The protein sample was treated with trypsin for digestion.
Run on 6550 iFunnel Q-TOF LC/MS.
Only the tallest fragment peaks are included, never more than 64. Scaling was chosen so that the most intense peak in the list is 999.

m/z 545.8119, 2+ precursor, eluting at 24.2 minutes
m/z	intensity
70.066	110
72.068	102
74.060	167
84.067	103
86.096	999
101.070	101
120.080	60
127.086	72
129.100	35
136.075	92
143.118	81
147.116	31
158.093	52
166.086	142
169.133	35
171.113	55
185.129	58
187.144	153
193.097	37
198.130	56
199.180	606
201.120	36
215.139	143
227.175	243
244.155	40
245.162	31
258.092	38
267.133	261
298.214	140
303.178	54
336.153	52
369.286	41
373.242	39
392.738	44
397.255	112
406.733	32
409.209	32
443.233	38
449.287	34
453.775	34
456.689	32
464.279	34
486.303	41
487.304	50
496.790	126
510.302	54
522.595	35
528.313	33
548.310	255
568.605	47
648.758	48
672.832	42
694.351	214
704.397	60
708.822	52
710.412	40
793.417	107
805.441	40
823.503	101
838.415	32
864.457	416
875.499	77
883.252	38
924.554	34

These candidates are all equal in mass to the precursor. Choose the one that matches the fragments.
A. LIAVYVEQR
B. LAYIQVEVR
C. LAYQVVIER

A (LIAVYVEQR).

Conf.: 98%
Fragment ions:
86.096 immonium L/I
101.070 immonium Q
136.075 immonium Y
143.118 AV-CO internal
158.093 y1-NH3
171.113 AV internal
185.129 IA internal
199.180 a2
227.175 b2
298.214 b3
303.178 y2
694.351 y5
793.417 y6
864.457 y7